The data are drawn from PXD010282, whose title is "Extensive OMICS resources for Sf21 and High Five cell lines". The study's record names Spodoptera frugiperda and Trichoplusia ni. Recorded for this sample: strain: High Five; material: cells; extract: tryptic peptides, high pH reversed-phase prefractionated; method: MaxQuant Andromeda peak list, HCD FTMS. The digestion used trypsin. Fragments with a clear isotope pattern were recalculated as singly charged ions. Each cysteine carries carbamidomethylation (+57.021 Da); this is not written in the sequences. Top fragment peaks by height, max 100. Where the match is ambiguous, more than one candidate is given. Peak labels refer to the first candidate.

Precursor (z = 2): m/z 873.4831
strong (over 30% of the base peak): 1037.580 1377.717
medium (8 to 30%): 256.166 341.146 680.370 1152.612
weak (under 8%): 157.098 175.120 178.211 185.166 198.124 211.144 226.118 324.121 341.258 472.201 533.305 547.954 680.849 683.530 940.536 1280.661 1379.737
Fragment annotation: [(175.120, "y1 +R"), (533.305, "y5"), (680.370, "y6 +F"), (940.536, "y8 +FI"), (1037.580, "y9 +P"), (1152.612, "y10 +D"), (1280.661, "y11 +Q"), (1377.717, "y12 +P"), (157.098, "b2 +VG"), (256.166, "b3 +V"), (680.849, "y12-NH3++"), (198.124, "PQ-CO internal"), (211.144, "IP internal"), (226.118, "PQ internal"), (341.146, "PQD internal")]
Rank 1: VGVIPQDPFIFTGSIR (99%)
Mods: none
Formula: C82H128N20O22
Monoisotopic mass: 1744.9512 Da
Mass error: +0.3 ppm
Backbone bonds with an ion: 10 of 15
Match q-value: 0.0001
From protein: ABC-type xenobiotic transporter (LOC113497169, A0A7E5VW85)
Species: Trichoplusia ni
Precursor neutral mass: 1744.952 Da
Order not fixed by the main ion series: V1-G2, F9-I10, T12-I15